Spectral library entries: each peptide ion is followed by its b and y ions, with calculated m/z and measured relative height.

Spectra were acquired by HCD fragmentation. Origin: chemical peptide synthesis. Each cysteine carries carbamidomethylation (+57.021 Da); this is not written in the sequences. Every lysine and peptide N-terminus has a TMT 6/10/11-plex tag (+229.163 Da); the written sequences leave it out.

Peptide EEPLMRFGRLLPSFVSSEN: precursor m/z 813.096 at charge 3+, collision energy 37
1) (133.061) 25 "y1"
2) (262.103) 11 "y2"
3) (349.135) 11 "y3"
4) (359.213) 45 "b1"
5) (436.167) 6 "y4"
6) (488.255) 100 "b2"
7) (493.271) 33 "b6^2"
8) (566.805) 5 "b7^2"
9) (585.308) 8 "b3"
10) (673.366) 19 "b9^2"
11) (698.392) 29 "b4"
12) (729.908) 8 "b10^2"
13) (786.450) 12 "b11^2"
14) (829.433) 13 "b5"
15) (866.389) 7 "y8"
16) (878.492) 7 "b13^2"
17) (952.027) 12 "b14^2"
18) (975.517) 27 "y17^2"
19) (1040.038) 7 "y18^2"

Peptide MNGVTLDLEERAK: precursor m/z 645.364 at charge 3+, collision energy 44
1) (302.211) 14 "y3^2"
2) (361.211) 18 "b1"
3) (366.732) 27 "y4^2"
4) (376.276) 100 "y1"
5) (447.313) 29 "y2"
6) (475.254) 14 "b2"
7) (487.795) 36 "y6^2"
8) (532.275) 26 "b3"
9) (545.309) 2 "y7^2"
10) (631.344) 26 "b4"
11) (652.375) 2 "y9^2"
12) (730.420) 3 "y11^2"
13) (732.391) 14 "b5"
14) (787.441) 5 "y12^2"
15) (845.475) 5 "b6"
16) (861.499) 2 "y5"
17) (960.502) 20 "b7"
18) (974.583) 6 "y6"
19) (1089.610) 2 "y7"
20) (1202.694) 2 "y8"
21) (1303.742) 4 "y9"

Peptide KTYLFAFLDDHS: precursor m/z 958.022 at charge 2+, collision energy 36
1) (243.109) 60 "y2"
2) (358.136) 26 "y3"
3) (473.163) 21 "y4"
4) (586.247) 12 "y5"
5) (587.428) 27 "b1"
6) (591.868) 100 "b6^2"
7) (665.402) 64 "b7^2"
8) (688.476) 12 "b2"
9) (721.944) 20 "b8^2"
10) (733.315) 14 "y6"
11) (779.458) 37 "b9^2"
12) (836.971) 78 "b10^2"
13) (851.539) 29 "b3"
14) (905.501) 19 "b11^2"
15) (951.421) 7 "y8"
16) (964.623) 38 "b4"
17) (1111.692) 42 "b5"
18) (1182.729) 37 "b6"
19) (1329.797) 19 "b7"
20) (1442.881) 8 "b8"
21) (1557.908) 18 "b9"
22) (1672.935) 23 "b10"

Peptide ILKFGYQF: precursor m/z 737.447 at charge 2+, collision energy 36
1) (166.086) 8 "y1"
2) (294.145) 6 "y2"
3) (343.254) 100 "b1"
4) (456.338) 38 "b2"
5) (480.836) 33 "b4^2"
6) (509.347) 72 "b5^2"
7) (590.878) 84 "b6^2"
8) (654.908) 98 "b7^2"
9) (813.596) 23 "b3"
10) (960.665) 10 "b4"
11) (1017.686) 17 "b5"
12) (1018.556) 43 "y6"
13) (1131.640) 77 "y7"
14) (1180.749) 10 "b6"

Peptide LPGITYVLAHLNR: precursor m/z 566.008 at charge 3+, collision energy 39
1) (175.119) 14 "y1"
2) (270.156) 29 "y4^2"
3) (289.162) 12 "y2"
4) (305.675) 14 "y5^2"
5) (343.254) 60 "b1"
6) (362.217) 12 "y6^2"
7) (402.246) 31 "y3"
8) (411.751) 6 "y7^2"
9) (440.307) 2 "b2"
10) (493.283) 2 "y8^2"
11) (497.328) 65 "b3"
12) (539.305) 56 "y4"
13) (543.806) 1 "y9^2"
14) (610.342) 73 "y5"
15) (610.413) 33 "b4"
16) (677.385) 2 "y12^2"
17) (711.460) 83 "b5"
18) (723.426) 100 "y6"
19) (822.494) 39 "y7"
20) (874.524) 46 "b6"
21) (973.592) 16 "b7"
22) (985.558) 20 "y8"
23) (1086.605) 9 "y9"
24) (1157.713) 3 "b9"
25) (1256.711) 1 "y11"